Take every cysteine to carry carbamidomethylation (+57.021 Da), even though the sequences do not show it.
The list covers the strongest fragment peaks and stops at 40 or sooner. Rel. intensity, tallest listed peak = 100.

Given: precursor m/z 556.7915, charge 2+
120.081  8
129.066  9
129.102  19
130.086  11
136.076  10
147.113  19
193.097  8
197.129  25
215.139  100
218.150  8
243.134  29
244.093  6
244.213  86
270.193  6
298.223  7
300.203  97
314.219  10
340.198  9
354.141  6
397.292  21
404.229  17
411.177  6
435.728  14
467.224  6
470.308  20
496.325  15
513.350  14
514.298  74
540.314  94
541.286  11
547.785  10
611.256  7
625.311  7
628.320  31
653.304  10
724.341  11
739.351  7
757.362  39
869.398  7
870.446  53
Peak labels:
mz,ion
147.113,y1
218.150,y2
404.229,y3
541.286,y4
628.320,y5
757.362,y6
870.446,y7
435.728,y7 2+
243.134,b2
129.102,y1-H2O
130.086,y1-NH3
739.351,y6-H2O
215.139,a2
547.785,prec-H2O 2+
354.141,int ESH
411.177,int SHW
467.224,int LESH
Best match: EILESHWAK
P(correct): 0.99
Elemental formula: C51H77N13O15
Precursor error: +2.0 ppm
Bonds covered: 7 of 8
Neutral mass: 1111.568 Da

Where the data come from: Material from Entamoeba histolytica HM-1:IMSS was analysed. The sample: strain: HM-1:IMSS; material: trophozoites; genotype: empty vector (pEhEx-HA mock); treatment: DSP crosslinking; medium: BIS medium; extract: anti-HA co-immunoprecipitation eluate. The protease used was trypsin. Instrument | Orbitrap Fusion Lumos.